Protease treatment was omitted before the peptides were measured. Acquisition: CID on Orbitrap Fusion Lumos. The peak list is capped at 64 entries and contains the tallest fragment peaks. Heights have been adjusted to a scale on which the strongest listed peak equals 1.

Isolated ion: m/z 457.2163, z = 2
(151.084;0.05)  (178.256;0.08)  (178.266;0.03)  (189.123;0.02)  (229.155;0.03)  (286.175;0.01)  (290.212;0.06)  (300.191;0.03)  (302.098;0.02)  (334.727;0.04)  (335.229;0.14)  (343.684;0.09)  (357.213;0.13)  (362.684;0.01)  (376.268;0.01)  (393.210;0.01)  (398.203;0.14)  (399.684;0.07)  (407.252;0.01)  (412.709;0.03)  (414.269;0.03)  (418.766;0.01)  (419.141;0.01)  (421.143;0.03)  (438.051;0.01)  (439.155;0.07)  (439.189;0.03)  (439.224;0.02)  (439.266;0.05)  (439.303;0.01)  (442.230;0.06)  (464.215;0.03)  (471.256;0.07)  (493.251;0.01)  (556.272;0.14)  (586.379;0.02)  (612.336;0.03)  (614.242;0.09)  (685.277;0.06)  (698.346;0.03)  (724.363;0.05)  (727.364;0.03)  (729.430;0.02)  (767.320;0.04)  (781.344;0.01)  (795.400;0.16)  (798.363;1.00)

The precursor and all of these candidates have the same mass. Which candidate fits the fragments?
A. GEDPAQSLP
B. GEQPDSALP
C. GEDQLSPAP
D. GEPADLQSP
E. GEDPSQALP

GEDPSQALP, listed as E. Matching the b and y ions to the spectrum gives 6 for A, 6 for B, 4 for C, 2 for D and 8 for E.

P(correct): 99%
Peak identities: y2+ 229.155 | y3+ 300.191 | y6+ 612.336 | y7+ 727.364 | b3+ 302.098 | b6+ 614.242 | b7+ 685.277 | b8+ 798.363 | b8-NH3+ 781.344
Likely also present: AQLENPAAV, 2+, precursor 456.74. Ions: y2+ 189.123 | y4+ 357.213 | b4+ 442.230 | y5+ 471.256 | b5+ 556.272 | b7+ 724.363 | b8+ 795.400